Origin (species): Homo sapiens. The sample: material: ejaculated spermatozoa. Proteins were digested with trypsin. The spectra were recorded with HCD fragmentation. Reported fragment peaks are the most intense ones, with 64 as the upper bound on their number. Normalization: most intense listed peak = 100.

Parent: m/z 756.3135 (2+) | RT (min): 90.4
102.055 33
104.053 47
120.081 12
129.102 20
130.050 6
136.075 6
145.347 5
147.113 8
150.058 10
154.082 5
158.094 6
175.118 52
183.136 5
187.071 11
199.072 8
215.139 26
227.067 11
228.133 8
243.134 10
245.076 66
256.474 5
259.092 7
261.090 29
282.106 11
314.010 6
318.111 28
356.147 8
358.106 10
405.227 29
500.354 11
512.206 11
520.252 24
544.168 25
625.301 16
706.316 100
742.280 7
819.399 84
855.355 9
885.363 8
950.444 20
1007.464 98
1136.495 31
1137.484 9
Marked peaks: y1 +R at 175.118 | y3 +VM at 405.227 | y4 +D at 520.252 | y6 +GE at 706.316 | y7 +L at 819.399 | y8 +M at 950.444 | y9 +G at 1007.464 | y10 +E at 1136.495 | b2 +ED at 245.076 | y1-NH3 at 158.094 | b2-H2O at 227.067 | b3-H2O at 358.106 | b5-H2O at 544.168 | a1 at 102.055 | EG internal at 187.071 | ME internal at 261.090 | MEG internal at 318.111 | imm M at 104.053
Match: EDMEGMLGEDVMR, 99%
Modified residues: none
Monoisotopic mass: 1510.6102 Da
Error: +1.5 ppm
Matched intensity: 75%
Stretches of unproven order: E1-D2, G8-E9, V11-M12